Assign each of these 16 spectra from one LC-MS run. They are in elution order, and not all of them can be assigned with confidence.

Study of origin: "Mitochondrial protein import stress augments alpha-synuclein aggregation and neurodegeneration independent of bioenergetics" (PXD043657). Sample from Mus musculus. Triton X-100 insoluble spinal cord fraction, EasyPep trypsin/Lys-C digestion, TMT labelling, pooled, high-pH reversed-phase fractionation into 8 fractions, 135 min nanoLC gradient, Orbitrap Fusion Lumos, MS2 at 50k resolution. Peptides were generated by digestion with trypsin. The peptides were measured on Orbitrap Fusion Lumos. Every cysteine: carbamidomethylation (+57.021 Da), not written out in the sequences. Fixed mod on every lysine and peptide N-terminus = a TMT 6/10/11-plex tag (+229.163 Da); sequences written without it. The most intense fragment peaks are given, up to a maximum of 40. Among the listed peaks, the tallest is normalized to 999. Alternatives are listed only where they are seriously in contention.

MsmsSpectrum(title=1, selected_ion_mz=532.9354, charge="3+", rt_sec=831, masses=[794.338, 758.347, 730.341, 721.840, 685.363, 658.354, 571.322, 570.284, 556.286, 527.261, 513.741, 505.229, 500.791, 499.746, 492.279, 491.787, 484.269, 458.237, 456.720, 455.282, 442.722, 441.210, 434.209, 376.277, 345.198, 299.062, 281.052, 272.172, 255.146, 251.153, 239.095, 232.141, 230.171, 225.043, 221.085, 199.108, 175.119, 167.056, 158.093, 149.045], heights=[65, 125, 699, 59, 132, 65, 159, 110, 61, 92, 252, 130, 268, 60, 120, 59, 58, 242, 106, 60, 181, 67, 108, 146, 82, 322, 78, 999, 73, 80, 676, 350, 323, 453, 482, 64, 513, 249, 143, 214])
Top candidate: DRNCHNLPEGR (0.99)
Molecular formula: C61[13C]4H106N23[15N]O21S
Share of listed intensity explained: 35%
Source protein: Scrapie-responsive protein 1 (Scrg1, O88745)
Residues: 35-45
Neutral mass: 1595.784 Da
Peak labels: y1-NH3 = 158.093; y1 = 175.119; cleaved tag = 230.171; y2 = 232.141; b2 2+ = 251.153; b1 = 345.198; y4-NH3 = 441.210; b5 2+ = 456.720; y4 = 458.237; b2-NH3 = 484.269; b6-NH3 2+ = 505.229; b6 2+ = 513.741; p-NH3 3+ = 527.261; b7 2+ = 570.284; y5 = 571.322; y6 = 685.363; b4-NH3 = 758.347

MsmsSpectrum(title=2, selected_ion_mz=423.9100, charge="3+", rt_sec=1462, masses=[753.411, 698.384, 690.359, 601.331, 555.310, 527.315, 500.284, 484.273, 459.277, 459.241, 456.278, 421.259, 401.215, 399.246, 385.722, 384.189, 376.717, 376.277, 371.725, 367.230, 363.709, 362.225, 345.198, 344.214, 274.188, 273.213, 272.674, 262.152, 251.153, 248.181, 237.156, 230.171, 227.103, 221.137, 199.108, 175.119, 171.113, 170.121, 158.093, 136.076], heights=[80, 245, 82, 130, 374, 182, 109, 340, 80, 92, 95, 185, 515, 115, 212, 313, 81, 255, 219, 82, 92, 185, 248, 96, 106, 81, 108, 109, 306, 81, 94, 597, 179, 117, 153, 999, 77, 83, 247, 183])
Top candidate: DRAPTVPER (0.99)
Molecular formula: C51[13C]4H93N16[15N]O17
Share of listed intensity explained: 66%
Source protein: Microtubule-associated protein 6 (Map6, Q7TSJ2)
Residues: 729-737
Neutral mass: 1268.708 Da
Peak labels: y1-NH3 = 158.093; int PT-CO = 171.113; y1 = 175.119; int PT = 199.108; int PE = 227.103; cleaved tag = 230.171; b2 2+ = 251.153; b1 = 345.198; b5-H2O 2+ = 376.717; y3-NH3 = 384.189; b5 2+ = 385.722; y3 = 401.215; b2-NH3 = 484.273; y4 = 500.284; b3-NH3 = 555.310; y5 = 601.331; y6 = 698.384; b5-NH3 = 753.411

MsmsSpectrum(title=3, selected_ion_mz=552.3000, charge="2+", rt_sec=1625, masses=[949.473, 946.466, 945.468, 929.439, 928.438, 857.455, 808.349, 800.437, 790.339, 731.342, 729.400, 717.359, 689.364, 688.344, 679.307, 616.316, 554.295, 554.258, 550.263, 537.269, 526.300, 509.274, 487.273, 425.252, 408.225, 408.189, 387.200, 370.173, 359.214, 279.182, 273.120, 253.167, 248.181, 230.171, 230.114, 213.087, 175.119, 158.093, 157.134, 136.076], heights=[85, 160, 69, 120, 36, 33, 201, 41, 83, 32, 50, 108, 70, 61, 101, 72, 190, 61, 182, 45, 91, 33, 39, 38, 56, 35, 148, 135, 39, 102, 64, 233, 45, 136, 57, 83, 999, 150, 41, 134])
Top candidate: EQELAER (0.98)
Molecular formula: C43[13C]4H79N12[15N]O17
Share of listed intensity explained: 34%
Neutral mass: 1102.585 Da
Peak labels: y1-NH3 = 158.093; y1 = 175.119; cleaved tag = 230.171; b1 = 359.214; b2 = 487.273; b3 = 616.316; b4 = 729.400; b5 = 800.437

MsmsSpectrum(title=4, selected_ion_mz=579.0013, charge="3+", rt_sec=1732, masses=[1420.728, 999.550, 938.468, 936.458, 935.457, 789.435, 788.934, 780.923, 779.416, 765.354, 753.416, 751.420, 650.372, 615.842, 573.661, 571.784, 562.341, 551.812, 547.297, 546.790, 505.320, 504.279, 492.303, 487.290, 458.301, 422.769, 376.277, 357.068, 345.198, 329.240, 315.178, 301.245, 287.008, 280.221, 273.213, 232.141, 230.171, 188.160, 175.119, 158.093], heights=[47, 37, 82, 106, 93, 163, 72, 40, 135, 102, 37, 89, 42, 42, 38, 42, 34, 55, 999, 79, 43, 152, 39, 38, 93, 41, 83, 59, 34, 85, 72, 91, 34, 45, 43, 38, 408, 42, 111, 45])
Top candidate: KQEEEQEK (0.50); else EQKEQEEK (0.35); else another sequence or form (0.15)
Another sequence also explains some of the peaks.
Neutral mass: 1733.982 Da
Peak labels for the leading candidate: cleaved tag = 230.171; y1 = 376.277; b3 2+ = 422.769; b4 2+ = 487.290; y2 = 505.320; b5 2+ = 551.812; b6 2+ = 615.842

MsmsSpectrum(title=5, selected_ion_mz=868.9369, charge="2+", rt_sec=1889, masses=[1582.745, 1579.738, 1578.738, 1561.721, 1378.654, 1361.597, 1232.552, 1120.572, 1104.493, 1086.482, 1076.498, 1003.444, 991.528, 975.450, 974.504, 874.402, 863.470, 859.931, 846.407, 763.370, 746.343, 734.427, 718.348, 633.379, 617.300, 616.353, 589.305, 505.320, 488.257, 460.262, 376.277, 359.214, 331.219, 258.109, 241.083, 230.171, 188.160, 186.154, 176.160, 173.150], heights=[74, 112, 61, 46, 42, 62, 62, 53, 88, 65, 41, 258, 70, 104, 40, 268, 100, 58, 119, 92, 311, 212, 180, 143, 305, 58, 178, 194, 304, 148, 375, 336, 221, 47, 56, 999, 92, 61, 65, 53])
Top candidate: EEEEQETQEK (0.99)
Molecular formula: C66[13C]8H119N15[15N]2O30
Share of listed intensity explained: 88%
Source protein: Neurofilament medium polypeptide (Nefm, P08553)
Residues: 742-751
Neutral mass: 1735.859 Da
Peak labels: cleaved tag = 230.171; int EQ = 258.109; a1 = 331.219; b1 = 359.214; y1 = 376.277; a2 = 460.262; b2 = 488.257; y2 = 505.320; a3 = 589.305; y3-NH3 = 616.353; b3 = 617.300; y3 = 633.379; a4 = 718.348; y4 = 734.427; b4 = 746.343; a5 = 846.407; p-H2O 2+ = 859.931; y5 = 863.470; b5 = 874.402; y6-NH3 = 974.504; a6 = 975.450; y6 = 991.528; b6 = 1003.444; a7 = 1076.498; b7-H2O = 1086.482; b7 = 1104.493; y7 = 1120.572; b8 = 1232.552; b9 = 1361.597; y9 = 1378.654

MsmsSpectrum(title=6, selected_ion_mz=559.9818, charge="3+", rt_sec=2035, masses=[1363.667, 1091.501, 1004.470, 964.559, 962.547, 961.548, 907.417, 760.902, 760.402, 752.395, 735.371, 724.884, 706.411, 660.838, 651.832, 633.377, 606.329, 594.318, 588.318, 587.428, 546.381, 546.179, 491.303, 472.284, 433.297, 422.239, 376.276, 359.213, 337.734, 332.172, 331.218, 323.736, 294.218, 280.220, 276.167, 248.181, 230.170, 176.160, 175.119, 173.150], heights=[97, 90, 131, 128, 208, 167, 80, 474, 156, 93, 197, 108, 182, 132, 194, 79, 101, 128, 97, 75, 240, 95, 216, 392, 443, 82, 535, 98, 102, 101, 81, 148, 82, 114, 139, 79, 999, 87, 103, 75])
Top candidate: KSPGDEDDK (0.99)
Molecular formula: C63[13C]12H123N14[15N]3O25
Share of listed intensity explained: 48%
Source protein: Hepatoma-derived growth factor-related protein 3 (Hdgfl3, Q9JMG7)
Residues: 160-168
Neutral mass: 1676.924 Da
Peak labels: cleaved tag = 230.170; b1 2+ = 294.218; b2 2+ = 337.734; y1 = 376.276; b5 2+ = 472.284; y2 = 491.303; b1 = 587.428; y3-H2O = 588.318; b7 2+ = 594.318; y3 = 606.329; b8 2+ = 651.832; y4 = 735.371; y6 = 907.417; y7 = 1004.470; y8 = 1091.501

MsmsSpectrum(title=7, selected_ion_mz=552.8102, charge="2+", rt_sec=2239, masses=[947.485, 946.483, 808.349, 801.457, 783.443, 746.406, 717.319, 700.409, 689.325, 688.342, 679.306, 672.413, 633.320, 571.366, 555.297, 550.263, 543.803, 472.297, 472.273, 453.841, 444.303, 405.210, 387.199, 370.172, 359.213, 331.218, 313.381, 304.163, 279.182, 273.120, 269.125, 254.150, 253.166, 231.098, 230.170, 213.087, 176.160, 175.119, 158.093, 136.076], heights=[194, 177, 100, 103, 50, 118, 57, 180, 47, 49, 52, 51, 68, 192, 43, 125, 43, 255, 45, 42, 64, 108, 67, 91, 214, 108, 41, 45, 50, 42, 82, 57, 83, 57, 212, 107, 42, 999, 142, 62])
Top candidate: ELVETER (0.80); else EIVETER (0.15)
I/L variants: identical fragment masses.
Neutral mass: 1103.606 Da
Peak labels for the leading candidate: y1-NH3 = 158.093; y1 = 175.119; int ET-H2O = 213.087; cleaved tag = 230.170; int ET = 231.098; y2 = 304.163; a1 = 331.218; b1 = 359.213; y3-H2O = 387.199; y3 = 405.210; a2 = 444.303; b2 = 472.297; p-H2O 2+ = 543.803; b3 = 571.366; y5 = 633.320; a4 = 672.413; b4 = 700.409; y6 = 746.406; b5-H2O = 783.443; b5 = 801.457

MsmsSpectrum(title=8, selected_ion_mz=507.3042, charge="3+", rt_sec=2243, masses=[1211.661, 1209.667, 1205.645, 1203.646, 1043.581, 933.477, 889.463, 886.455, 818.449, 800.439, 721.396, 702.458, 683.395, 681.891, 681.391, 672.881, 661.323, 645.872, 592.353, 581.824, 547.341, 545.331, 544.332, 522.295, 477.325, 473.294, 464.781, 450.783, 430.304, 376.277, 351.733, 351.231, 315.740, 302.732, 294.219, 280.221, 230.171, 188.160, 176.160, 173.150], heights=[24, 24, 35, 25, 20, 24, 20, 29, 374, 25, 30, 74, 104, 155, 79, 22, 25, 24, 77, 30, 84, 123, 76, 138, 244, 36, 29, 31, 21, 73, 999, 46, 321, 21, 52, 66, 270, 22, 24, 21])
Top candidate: KDPEDTK (0.99)
Molecular formula: C58[13C]12H117N12[15N]3O21
Share of listed intensity explained: 62%
Source protein: Breast carcinoma-amplified sequence 1 homolog (Bcas1, Q80YN3)
Residues: 304-310
Neutral mass: 1518.891 Da
Peak labels: cleaved tag = 230.171; b1 2+ = 294.219; b2 2+ = 351.733; y1 = 376.277; b4 2+ = 464.781; y2 = 477.325; b5 2+ = 522.295; y3 = 592.353; b2 = 702.458; y4 = 721.396; y5-H2O = 800.439; y5 = 818.449; y6 = 933.477; b5 = 1043.581

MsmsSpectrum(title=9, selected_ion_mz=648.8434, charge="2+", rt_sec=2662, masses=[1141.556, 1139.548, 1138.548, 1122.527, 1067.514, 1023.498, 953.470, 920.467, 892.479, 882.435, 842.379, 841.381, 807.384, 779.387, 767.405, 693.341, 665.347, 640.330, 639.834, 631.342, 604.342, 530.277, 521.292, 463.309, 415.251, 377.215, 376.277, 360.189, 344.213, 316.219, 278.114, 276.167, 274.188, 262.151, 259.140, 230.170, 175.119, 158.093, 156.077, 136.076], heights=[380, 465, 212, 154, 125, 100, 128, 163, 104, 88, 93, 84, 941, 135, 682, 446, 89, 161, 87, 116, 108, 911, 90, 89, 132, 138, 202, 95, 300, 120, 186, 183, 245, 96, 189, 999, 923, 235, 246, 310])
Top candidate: NADYNITTR (0.99)
Molecular formula: C52[13C]4H90N15[15N]O19
Share of listed intensity explained: 74%
Source protein: Sacsin (Sacs, Q9JLC8)
Residues: 3042-3050
Neutral mass: 1295.672 Da
Peak labels: immonium Y = 136.076; y1-NH3 = 158.093; y1 = 175.119; cleaved tag = 230.170; y2-NH3 = 259.140; y2 = 276.167; int YN = 278.114; a1 = 316.219; b1 = 344.213; y3-NH3 = 360.189; y3 = 377.215; b2 = 415.251; b3 = 530.277; y5 = 604.342; p-H2O 2+ = 639.834; p-NH3 2+ = 640.330; a4 = 665.347; b4 = 693.341; y6 = 767.405; a5 = 779.387; b5 = 807.384; y7 = 882.435; a6 = 892.479; b6 = 920.467; y8 = 953.470

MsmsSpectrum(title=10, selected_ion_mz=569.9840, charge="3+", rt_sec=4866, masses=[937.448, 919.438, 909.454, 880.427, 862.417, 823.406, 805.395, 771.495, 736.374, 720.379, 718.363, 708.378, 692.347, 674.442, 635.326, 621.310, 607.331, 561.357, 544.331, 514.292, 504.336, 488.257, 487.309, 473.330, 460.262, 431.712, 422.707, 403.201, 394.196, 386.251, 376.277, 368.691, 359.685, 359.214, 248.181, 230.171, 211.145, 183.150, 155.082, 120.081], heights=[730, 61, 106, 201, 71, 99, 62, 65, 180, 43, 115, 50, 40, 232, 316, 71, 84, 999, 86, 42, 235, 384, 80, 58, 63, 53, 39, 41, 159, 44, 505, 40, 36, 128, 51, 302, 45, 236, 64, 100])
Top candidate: EEFTSGGPLGQK (0.99)
Molecular formula: C70[13C]8H124N16[15N]2O24
Share of listed intensity explained: 89%
Source protein: Platelet-activating factor acetylhydrolase IB subunit beta (Pafah1b1, P63005)
Residues: 77-88
Neutral mass: 1706.930 Da
Peak labels: immonium F = 120.081; int GP = 155.082; int PL-CO = 183.150; int PL = 211.145; cleaved tag = 230.171; b1 = 359.214; y1 = 376.277; y5 2+ = 386.251; a2 = 460.262; y2-NH3 = 487.309; b2 = 488.257; y2 = 504.336; y3-NH3 = 544.331; y3 = 561.357; a3 = 607.331; b3 = 635.326; y4 = 674.442; a4 = 708.378; b4-H2O = 718.363; b4 = 736.374; y5 = 771.495; b5-H2O = 805.395; b5 = 823.406; b6-H2O = 862.417; b6 = 880.427; a7 = 909.454; b7-H2O = 919.438; b7 = 937.448

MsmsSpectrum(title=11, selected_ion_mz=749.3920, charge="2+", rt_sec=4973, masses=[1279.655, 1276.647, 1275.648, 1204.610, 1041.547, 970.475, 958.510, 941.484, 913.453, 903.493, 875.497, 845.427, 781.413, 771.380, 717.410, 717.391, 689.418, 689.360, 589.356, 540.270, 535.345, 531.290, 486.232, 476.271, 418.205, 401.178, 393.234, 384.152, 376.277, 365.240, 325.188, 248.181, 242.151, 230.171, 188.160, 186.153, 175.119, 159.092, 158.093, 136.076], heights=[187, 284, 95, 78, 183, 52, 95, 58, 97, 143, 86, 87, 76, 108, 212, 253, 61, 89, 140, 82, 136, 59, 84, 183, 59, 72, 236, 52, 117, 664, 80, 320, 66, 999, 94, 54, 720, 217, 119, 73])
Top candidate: YM[Oxidation]IQWIQDR (0.99)
Molecular formula: C65[13C]4H105N16[15N]O18S
Share of listed intensity explained: 69%
Source protein: Glycerophosphocholine cholinephosphodiesterase ENPP6 (Enpp6, Q8BGN3)
Residues: 219-227
Neutral mass: 1496.769 Da
Peak labels: immonium Y = 136.076; y1-NH3 = 158.093; immonium W = 159.092; y1 = 175.119; cleaved tag = 230.171; a1 = 365.240; b1 = 393.234; y3-NH3 = 401.178; y3 = 418.205; b2-CH4SO = 476.271; y4 = 531.290; b2 = 540.270; b3-CH4SO = 589.356; p-CH4SO 2+ = 717.391; b4-CH4SO = 717.410; b4 = 781.413; y6 = 845.427; b5-CH4SO = 903.493; y7-NH3 = 941.484; y7 = 958.510; y8-CH4SO = 1041.547

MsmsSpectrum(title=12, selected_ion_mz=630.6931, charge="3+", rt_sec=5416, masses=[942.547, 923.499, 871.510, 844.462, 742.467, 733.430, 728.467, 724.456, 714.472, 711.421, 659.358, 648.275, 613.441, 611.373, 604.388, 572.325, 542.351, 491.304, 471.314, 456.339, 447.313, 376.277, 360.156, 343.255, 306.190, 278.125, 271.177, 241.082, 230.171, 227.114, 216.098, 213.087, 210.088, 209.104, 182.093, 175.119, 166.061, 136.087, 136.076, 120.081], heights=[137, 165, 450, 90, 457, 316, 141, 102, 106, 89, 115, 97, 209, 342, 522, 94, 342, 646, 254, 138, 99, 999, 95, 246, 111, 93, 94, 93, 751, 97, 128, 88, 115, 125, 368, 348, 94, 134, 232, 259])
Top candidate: LQASIEASQELDK (0.99)
Molecular formula: C76[13C]8H142N18[15N]2O28
Share of listed intensity explained: 63%
Source protein: Inverted formin-2 (Inf2, Q0GNC1)
Residues: 902-914
Neutral mass: 1889.057 Da
Peak labels: int SQ = 216.098; cleaved tag = 230.171; b1 = 343.255; y1 = 376.277; b2 = 471.314; y2 = 491.304; b3 = 542.351; y3 = 604.388; b4-H2O = 611.373; a5 = 714.472; b5-H2O = 724.456; y4 = 733.430; b5 = 742.467; y5-NH3 = 844.462; b6 = 871.510; b7 = 942.547

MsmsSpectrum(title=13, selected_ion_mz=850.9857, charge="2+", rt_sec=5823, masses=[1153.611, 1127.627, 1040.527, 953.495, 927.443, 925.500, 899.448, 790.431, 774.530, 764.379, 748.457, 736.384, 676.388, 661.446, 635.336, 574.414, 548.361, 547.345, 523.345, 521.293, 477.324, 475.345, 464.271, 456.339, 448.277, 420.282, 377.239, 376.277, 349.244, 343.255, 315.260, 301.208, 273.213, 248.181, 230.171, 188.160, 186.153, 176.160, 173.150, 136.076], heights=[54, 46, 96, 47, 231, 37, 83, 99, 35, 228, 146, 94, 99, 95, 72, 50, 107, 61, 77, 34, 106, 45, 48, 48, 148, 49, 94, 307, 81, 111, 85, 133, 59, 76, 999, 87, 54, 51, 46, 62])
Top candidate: FSGNEYILATK (0.99)
Molecular formula: C73[13C]8H127N15[15N]2O22
Share of listed intensity explained: 63%
Source protein: High affinity cAMP-specific and IBMX-insensitive 3',5'-cyclic phosphodiesterase 8A (Pde8a, O88502)
Residues: 451-461
Neutral mass: 1699.957 Da
Peak labels: immonium Y = 136.076; cleaved tag = 230.171; a1 = 349.244; y1 = 376.277; b1 = 377.239; b2 = 464.271; y2 = 477.324; b3 = 521.293; y3 = 548.361; b4 = 635.336; y4 = 661.446; a5 = 736.384; b5 = 764.379; y5 = 774.530; a6 = 899.448; b6 = 927.443; b7 = 1040.527; b8 = 1153.611

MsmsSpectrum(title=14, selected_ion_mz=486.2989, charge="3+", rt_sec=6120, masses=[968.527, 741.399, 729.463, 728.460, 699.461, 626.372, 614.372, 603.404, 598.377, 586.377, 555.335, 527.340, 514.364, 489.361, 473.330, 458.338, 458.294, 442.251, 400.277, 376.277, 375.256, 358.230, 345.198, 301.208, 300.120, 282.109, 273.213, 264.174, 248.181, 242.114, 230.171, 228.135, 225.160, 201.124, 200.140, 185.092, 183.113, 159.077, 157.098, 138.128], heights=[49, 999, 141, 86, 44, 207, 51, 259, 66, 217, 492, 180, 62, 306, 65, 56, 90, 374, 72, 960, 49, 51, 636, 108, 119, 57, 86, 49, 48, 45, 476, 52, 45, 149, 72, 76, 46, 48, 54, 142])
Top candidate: DPLADLNIK (0.99)
Molecular formula: C60[13C]8H115N13[15N]2O19
Share of listed intensity explained: 75%
Source protein: Clathrin coat assembly protein AP180 (Snap91, Q61548)
Residues: 890-898
Neutral mass: 1455.875 Da
Peak labels: int LN-CO = 200.140; int LN = 228.135; cleaved tag = 230.171; b1 = 345.198; y1 = 376.277; b2 = 442.251; y2 = 489.361; a3 = 527.340; b3 = 555.335; y3-NH3 = 586.377; a4 = 598.377; y3 = 603.404; b4 = 626.372; y4-NH3 = 699.461; b5 = 741.399; b7 = 968.527

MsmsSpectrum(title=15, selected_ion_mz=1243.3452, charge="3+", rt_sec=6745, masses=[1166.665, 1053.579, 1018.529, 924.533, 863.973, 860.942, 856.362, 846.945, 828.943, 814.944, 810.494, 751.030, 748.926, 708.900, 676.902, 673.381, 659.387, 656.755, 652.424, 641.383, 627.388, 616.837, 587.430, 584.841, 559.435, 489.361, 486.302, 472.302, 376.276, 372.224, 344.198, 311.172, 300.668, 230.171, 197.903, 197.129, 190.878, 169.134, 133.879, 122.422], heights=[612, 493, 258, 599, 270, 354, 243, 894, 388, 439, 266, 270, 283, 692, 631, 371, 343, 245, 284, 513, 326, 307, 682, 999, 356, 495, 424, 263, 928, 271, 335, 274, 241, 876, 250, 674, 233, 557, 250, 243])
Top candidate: KPTGEM[Oxidation]NIASGCPVFVAQTVLENGTYIK (0.90)
Molecular formula: C157[13C]12H274N37[15N]3O49S2
Share of listed intensity explained: 46%
Source protein: TNF receptor-associated factor 3 (Traf3, Q60803)
Residues: 522-549
Neutral mass: 3727.014 Da
Peak labels: cleaved tag = 230.171; int PVF = 344.198; y1 = 376.276; b5 2+ = 486.302; y2 = 489.361; a1 = 559.435; b1 = 587.430; b7 2+ = 616.837; y3 = 652.424; b8 2+ = 673.381; b9 2+ = 708.900; y5 = 810.494; b12 2+ = 860.942; y6 = 924.533; y7 = 1053.579; y8 = 1166.665

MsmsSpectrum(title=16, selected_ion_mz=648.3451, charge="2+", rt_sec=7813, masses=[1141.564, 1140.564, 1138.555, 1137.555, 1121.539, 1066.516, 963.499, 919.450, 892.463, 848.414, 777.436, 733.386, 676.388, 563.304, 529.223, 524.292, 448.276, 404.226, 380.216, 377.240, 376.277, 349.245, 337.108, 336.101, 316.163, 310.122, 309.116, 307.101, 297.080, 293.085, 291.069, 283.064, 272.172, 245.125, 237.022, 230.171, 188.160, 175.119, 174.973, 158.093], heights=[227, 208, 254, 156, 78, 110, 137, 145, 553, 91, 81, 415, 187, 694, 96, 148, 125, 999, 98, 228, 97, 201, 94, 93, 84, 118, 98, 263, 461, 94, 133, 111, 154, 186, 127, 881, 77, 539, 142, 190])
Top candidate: FADLTDAASR (0.99)
Molecular formula: C53[13C]4H91N14[15N]O19
Share of listed intensity explained: 63%
Source protein: Glial fibrillary acidic protein (Gfap, P03995)
Residues: 258-267
Neutral mass: 1294.676 Da
Peak labels: y1-NH3 = 158.093; y1 = 175.119; cleaved tag = 230.171; y2-NH3 = 245.125; y3-NH3 = 316.163; a1 = 349.245; b1 = 377.240; y4 = 404.226; b2 = 448.276; b3 = 563.304; b4 = 676.388; y7 = 733.386; b5 = 777.436; y8 = 848.414; b6 = 892.463; y9 = 919.450; b7 = 963.499